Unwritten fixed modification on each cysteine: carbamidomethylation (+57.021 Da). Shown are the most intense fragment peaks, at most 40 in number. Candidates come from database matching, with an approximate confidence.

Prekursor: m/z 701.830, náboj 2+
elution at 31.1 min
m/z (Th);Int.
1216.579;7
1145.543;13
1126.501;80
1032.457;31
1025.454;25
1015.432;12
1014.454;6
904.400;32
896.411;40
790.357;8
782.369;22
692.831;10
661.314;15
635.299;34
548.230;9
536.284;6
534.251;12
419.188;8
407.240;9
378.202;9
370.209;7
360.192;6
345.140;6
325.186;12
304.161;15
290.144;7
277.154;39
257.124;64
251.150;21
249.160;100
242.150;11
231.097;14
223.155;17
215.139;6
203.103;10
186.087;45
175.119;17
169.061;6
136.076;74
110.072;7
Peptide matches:
- YLTENFTTEER - 0.99
Chemical formula: C61H91N15O23
Share of listed intensity explained: 59%
Protein match: Aminopeptidase (PSYICH_LOCUS6241, A0A9P0CUU5)
Organism: Psylliodes chrysocephalus
Order not shown by the fragments: Y1-L2, T8-E9
Ions assigned:
| m/z | ion |
|---|---|
| 136.076 | imm. Y |
| 175.119 | y1 |
| 203.103 | int. TT |
| 215.139 | int. LT |
| 231.097 | int. TE |
| 249.160 | a2 |
| 277.154 | b2 |
| 304.161 | y2 |
| 345.140 | int. TEN |
| 360.192 | b3-H2O |
| 378.202 | b3 |
| 534.251 | y4 |
| 635.299 | y5 |
| 782.369 | y6 |
| 896.411 | y7 |
| 1025.454 | y8 |
| 1126.501 | y9 |

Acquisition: This sample is of Psylliodes chrysocephalus origin. Sample details: material: whole body, adult females (pool of 4). Protein cleavage by trypsin. Instrument: Q Exactive, HCD.